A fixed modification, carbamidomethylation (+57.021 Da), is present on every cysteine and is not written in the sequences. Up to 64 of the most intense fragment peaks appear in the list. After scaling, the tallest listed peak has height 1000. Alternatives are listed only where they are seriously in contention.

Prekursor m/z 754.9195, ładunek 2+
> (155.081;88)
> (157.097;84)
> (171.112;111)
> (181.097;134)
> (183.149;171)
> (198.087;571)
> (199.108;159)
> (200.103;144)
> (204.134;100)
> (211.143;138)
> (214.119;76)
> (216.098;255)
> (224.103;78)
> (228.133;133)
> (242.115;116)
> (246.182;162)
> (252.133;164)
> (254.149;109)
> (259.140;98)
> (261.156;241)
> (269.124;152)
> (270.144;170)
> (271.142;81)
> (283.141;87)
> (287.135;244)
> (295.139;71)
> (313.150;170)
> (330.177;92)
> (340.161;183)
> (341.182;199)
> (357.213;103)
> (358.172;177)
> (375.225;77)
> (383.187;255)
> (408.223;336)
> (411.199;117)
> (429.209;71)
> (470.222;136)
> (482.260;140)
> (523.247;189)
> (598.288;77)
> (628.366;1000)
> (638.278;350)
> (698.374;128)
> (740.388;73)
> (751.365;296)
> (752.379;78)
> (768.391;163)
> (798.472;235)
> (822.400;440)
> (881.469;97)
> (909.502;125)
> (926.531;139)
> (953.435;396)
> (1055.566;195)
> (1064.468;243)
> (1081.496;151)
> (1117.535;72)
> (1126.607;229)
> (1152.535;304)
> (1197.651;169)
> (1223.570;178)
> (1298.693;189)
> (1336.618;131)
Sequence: IPTAAEQGLPGVEVK [very strong]
Precursor mass error: -0.1 ppm
Share of listed intensity explained: 39%
Bond coverage: 11 of 14
Protein match: Extra-cytoplasmic Solute Receptor (bug, Q1LS60)
Protein's organism: Cupriavidus metallidurans
Observed mass: 1507.824 Da
Termini: one end was not made by the enzyme
Peak identities: 183.149 a(2), 211.143 b(2), 246.182 y(2), 252.133 int PTA-18, 254.149 int PGV, 270.144 int PTA, 341.182 int PTAA, 357.213 y(3)-18, 375.225 y(3), 470.222 int PTAAE, 482.260 int PGVEV, 628.366 y(6), 698.374 y(14)^2, 751.365 b(8)-17, 768.391 b(8), 798.472 y(8), 881.469 b(9), 909.502 y(9)-17, 926.531 y(9), 1055.566 y(10), 1126.607 y(11), 1197.651 y(12), 1298.693 y(13)

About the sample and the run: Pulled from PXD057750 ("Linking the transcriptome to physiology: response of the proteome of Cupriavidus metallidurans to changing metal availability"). The sample comes from Cupriavidus metallidurans CH34. Sample conditions: medium: Tris-buffered mineral salt medium with sodium gluconate. The digest was prepared with trypsin. Precursors were fragmented using HCD; instrument: Orbitrap Exploris 480.